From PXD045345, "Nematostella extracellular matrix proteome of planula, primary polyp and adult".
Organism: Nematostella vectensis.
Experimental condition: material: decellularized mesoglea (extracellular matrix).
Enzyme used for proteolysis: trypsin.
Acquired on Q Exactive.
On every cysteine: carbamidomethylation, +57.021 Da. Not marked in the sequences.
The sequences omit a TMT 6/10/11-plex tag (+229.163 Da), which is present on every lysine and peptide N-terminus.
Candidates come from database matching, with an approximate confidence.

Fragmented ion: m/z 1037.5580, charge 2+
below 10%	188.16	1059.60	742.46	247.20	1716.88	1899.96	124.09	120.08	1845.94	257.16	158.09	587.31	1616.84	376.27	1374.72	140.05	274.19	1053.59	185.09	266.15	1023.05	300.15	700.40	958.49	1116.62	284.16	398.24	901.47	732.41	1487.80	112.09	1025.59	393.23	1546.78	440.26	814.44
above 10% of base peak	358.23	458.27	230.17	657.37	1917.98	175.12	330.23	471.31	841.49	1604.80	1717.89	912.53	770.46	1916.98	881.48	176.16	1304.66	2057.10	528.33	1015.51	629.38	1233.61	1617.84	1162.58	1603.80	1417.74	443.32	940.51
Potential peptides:
1) QLGEIAAFGGSNIEPSVR: firm
PTMs: only the fixed ones
Monoisotopic mass: 2073.1058 Da
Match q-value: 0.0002
Taxon: Nematostella vectensis
Neutral mass: 2073.101 Da
Order not shown by the fragments: P15-S16
Peaks accounted for:
175.12  y1 +R
274.19  y2 +V
458.27  y4 +PS
587.31  y5 +E
700.40  y6 +I
814.44  y7 +N
901.47  y8 +S
958.49  y9 +G
1015.51  y10 +G
1162.58  y11 +F
1233.61  y12 +A
1304.66  y13 +A
1417.74  y14 +I
1546.78  y15 +E
1603.80  y16 +G
1716.88  y17 +L
358.23  b1 +Q
471.31  b2 +L
528.33  b3 +G
657.37  b4 +E
770.46  b5 +I
841.49  b6 +A
912.53  b7 +A
1059.60  b8 +F
1116.62  b9 +G
1374.72  b12 +GSN
1487.80  b13 +I
1616.84  b14 +E
158.09  y1-NH3
257.16  y2-NH3
440.26  y4-H2O
330.23  a1
443.32  a2
629.38  a4
742.46  a5
185.09  PS internal
266.15  PSV-H2O internal
284.16  PSV internal
300.15  LGE internal
112.09  Imm-R-NH3
120.08  Imm-F
230.17  intact tag